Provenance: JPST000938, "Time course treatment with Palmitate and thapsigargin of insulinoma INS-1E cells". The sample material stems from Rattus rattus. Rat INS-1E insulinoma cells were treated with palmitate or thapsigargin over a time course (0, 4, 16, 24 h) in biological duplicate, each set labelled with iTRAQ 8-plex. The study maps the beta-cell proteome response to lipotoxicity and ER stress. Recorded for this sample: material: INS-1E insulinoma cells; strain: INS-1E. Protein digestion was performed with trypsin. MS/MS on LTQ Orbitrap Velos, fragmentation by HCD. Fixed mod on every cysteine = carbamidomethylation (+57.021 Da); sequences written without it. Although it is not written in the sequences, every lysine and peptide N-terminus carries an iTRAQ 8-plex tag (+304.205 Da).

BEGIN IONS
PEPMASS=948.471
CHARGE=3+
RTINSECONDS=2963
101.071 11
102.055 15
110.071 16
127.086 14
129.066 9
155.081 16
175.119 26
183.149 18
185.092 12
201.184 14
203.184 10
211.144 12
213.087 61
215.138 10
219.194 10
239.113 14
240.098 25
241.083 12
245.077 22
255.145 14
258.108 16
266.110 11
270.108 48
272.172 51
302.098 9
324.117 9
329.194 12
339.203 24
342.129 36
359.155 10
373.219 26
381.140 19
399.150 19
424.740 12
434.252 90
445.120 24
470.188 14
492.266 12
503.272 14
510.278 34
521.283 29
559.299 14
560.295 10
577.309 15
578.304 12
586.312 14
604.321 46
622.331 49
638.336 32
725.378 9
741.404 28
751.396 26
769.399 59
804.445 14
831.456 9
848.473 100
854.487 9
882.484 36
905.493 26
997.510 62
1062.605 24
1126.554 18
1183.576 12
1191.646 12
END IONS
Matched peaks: 101.071 -> imm Q | 102.055 -> imm E | 110.071 -> imm H | 127.086 -> GP-CO internal | 155.081 -> GP internal | 175.119 -> y1 | 183.149 -> PL-CO internal | 185.092 -> PD-CO internal | 211.144 -> PL internal | 213.087 -> PD internal | 215.138 -> IT internal | 239.113 -> HT internal | 240.098 -> EQ-H2O internal | 245.077 -> DE internal | 255.145 -> y2-NH3 | 258.108 -> EQ internal | 270.108 -> GPD internal | 272.172 -> y2 | 302.098 -> DEG internal | 324.117 -> PDE-H2O internal | 339.203 -> PLQ internal | 342.129 -> PDE internal | 373.219 -> y3 | 399.150 -> DEGP internal | 424.740 -> y7++ | 434.252 -> b1 | 470.188 -> PDEQ internal | 492.266 -> y4-H2O | 503.272 -> b2-H2O | 510.278 -> y4 | 521.283 -> b2 | 577.309 -> PLQHT internal | 604.321 -> b3-H2O | 622.331 -> b3 | 638.336 -> y5 | 741.404 -> a4 | 769.399 -> b4 | 848.473 -> y7 | 854.487 -> a5 | 882.484 -> b5 | 997.510 -> b6 | 1062.605 -> y9 | 1126.554 -> b7 | 1183.576 -> b8 | 1191.646 -> y10
Hits:
#1 ESTFLDEGPDEQEITPLQHTPR (confidence 99%)
PTMs: only the fixed ones | Formula: C116[13C]7H191N32[15N]O44 | Theoretical neutral mass: 2842.3928 Da | Matched intensity: 82% | Bonds covered: 16 of 21 | Precursor neutral mass: 2842.391 Da | Order not fixed by the main ion series: P9-Q12, I14-T15, P16-L17